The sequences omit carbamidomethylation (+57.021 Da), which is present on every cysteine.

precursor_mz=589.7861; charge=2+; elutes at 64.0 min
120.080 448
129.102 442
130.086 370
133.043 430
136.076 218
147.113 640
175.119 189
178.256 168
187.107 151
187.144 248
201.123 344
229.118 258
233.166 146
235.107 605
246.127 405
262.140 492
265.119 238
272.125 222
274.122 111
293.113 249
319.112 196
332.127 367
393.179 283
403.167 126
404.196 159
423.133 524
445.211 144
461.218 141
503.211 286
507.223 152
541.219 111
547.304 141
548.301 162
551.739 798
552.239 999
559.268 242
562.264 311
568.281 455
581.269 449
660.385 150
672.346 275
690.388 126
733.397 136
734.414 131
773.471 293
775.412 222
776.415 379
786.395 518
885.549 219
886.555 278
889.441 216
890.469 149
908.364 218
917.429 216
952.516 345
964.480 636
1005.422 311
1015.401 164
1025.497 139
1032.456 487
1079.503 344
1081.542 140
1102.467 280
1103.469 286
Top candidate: [+43.0058]-MRDILNMDK
Certainty: 60%
Could also be: none found
Identified fragments: {"129.102": "y1-H2O", "130.086": "y1-NH3", "147.113": "y1", "262.140": "y2", "393.179": "y3", "507.223": "y4", "559.268": "b4", "581.269": "precursor-NH3++", "672.346": "b5", "733.397": "y6", "786.395": "b6", "889.441": "a7", "917.429": "b7", "1032.456": "b8"}

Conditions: The sample material stems from Mus musculus. For digestion, trypsin was used. Instrument: Orbitrap Fusion Lumos (fragmentation by HCD).